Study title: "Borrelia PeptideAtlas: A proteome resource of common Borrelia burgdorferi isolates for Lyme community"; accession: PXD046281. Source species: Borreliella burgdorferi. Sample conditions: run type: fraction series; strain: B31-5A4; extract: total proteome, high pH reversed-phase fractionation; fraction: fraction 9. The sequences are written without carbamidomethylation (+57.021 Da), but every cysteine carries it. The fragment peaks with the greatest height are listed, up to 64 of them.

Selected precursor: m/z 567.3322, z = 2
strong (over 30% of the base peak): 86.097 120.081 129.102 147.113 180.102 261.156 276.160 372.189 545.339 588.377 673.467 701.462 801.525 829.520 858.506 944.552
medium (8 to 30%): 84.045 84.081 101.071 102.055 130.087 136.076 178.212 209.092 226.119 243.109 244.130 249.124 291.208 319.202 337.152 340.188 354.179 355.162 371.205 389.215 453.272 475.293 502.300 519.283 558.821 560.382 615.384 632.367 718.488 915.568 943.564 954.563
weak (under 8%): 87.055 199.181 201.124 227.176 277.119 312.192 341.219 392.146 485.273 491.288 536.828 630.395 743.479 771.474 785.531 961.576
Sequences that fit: unknown
Precursor neutral mass: 1132.650 Da